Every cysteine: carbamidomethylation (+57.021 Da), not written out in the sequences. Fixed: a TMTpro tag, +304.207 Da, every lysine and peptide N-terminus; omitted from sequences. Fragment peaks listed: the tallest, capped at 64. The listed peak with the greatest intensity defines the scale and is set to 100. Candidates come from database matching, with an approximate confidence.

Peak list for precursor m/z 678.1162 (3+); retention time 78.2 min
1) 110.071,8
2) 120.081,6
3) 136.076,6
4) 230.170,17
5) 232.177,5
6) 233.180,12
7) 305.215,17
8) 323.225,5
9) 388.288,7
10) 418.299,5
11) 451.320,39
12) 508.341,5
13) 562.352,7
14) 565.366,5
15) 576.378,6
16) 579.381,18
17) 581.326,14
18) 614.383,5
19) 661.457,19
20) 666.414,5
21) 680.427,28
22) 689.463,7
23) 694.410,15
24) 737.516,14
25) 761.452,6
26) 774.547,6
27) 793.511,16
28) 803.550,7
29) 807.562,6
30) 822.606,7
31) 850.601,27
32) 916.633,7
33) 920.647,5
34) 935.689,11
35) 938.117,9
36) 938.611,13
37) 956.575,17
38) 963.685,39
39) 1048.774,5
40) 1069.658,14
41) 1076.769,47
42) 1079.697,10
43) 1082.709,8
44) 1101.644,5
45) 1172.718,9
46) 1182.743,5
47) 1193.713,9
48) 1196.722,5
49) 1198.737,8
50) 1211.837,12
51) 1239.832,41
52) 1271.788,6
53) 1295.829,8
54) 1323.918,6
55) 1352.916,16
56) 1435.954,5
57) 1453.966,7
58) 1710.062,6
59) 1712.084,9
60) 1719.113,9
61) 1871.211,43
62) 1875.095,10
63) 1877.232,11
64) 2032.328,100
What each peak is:
  136.076 imm. Y
  305.215 whole tag
  451.320 y1
  562.352 y2-NH3
  579.381 y2
  680.427 y3
  737.516 b1
  793.511 y4
  822.606 a2
  850.601 b2
  935.689 a3
  956.575 y5
  963.685 b3
  1048.774 a4
  1069.658 y6
  1076.769 b4
  1182.743 y7
  1211.837 a5
  1239.832 b5
  1295.829 y8
  1352.916 b6
  1435.954 b7-H2O
  1453.966 b7
  2032.328 precursor
Match: KLILYLTQK (secure, 99%)
Mods: only the fixed ones
Mass error: -0.5 ppm
Intensity explained: 58%
Bonds covered: 8 of 8
Measured neutral mass: 2031.327 Da
Order not shown by the fragments: none

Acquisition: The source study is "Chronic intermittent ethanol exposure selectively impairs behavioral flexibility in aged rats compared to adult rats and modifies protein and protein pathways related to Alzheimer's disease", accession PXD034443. Derived from Rattus norvegicus. The sample: material: hippocampus; time: aged (70 weeks old at start); tmt mix: ethanol gavage and water gavage rats; fraction: 13. The peptides come from proteins digested with trypsin. The experiment used Q Exactive HF as its mass spectrometer.